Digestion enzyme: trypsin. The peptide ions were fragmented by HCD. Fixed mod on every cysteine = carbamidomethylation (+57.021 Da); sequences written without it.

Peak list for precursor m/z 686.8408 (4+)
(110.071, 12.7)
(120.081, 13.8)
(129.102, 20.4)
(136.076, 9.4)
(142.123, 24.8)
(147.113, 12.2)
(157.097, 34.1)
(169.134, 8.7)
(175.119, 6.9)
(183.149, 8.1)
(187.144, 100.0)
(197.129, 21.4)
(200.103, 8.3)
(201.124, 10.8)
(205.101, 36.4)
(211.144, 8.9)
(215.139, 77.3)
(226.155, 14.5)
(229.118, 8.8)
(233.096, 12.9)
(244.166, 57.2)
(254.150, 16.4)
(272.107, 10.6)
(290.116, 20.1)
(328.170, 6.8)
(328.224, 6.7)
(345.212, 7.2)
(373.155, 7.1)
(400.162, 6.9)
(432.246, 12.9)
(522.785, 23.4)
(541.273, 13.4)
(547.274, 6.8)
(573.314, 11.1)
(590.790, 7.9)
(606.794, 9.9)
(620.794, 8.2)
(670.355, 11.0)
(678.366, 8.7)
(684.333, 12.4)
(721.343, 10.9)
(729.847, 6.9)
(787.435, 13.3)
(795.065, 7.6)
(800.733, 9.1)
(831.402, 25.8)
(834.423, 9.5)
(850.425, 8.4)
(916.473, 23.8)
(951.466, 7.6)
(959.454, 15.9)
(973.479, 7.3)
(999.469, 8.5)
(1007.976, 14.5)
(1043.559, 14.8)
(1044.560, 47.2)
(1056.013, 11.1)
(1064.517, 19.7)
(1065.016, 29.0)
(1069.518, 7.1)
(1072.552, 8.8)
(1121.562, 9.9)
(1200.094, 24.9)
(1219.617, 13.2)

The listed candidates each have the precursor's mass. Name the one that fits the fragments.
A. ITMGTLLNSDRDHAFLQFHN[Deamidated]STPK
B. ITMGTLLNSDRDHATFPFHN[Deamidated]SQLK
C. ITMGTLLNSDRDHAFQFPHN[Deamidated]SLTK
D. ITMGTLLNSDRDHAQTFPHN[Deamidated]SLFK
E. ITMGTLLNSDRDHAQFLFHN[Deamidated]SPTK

Choice A, ITMGTLLNSDRDHAFLQFHN[Deamidated]STPK.

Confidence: 0.99
Peak labels: 147.113: y1, 244.166: y2, 345.212: y3, 432.246: y4, 547.274: y5, 684.333: y6, 831.402: y7, 959.454: y8, 1072.552: y9, 1219.617: y10, 1007.976: y17 2+, 1064.517: y18 2+, 1200.094: y21 2+, 215.139: b2, 129.102: y1-H2O, 226.155: y2-H2O, 999.469: y17-NH3 2+, 1056.013: y18-NH3 2+, 197.129: b2-H2O, 328.170: b3-H2O, 187.144: a2, 205.101: internal-TM-CO, 233.096: internal-TM, 272.107: internal-TMG-H2O, 290.116: internal-TMG, 328.224: internal-TLL, 400.162: internal-FHN[Deamidated], 110.071: immonium H, 120.081: immonium F, 1065.016: y18 2+ M+1